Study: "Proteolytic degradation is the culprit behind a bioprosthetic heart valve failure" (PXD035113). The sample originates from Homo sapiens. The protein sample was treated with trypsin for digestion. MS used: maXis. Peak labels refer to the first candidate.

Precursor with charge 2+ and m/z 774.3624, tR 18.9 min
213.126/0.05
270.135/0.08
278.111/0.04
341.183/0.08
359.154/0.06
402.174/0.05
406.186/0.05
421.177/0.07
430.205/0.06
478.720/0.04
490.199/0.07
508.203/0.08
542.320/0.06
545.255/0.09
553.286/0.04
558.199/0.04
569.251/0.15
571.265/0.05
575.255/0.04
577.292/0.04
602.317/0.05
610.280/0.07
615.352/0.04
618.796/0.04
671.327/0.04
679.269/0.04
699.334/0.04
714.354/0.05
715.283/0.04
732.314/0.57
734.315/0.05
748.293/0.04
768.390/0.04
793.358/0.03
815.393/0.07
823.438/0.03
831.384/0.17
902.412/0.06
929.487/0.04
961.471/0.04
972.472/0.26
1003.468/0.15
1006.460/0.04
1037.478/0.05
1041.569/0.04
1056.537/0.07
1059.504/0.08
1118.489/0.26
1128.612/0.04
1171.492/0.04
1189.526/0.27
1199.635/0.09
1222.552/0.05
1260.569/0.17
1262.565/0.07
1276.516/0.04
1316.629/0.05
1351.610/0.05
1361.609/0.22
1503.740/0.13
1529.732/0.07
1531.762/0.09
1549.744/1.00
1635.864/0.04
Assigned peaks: 341.183 b4-H2O, 359.154 TAAD internal, 406.186 y3, 545.255 b6, 558.199 YYC[+57.0215]A internal, 569.251 y4, 699.334 b8-H2O, 715.283 y5-NH3, 732.314 y5, 831.384 y6, 902.412 y7, 961.471 b10-H2O, 1003.468 y8, 1118.489 y9, 1189.526 y10, 1260.569 y11, 1361.609 y12
Hits:
1. SVTAADTAVYYC[+57.0215]AR, 99%
Bond coverage: 10 of 13; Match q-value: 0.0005; Stretches of unproven order: S1-V2, C12-R14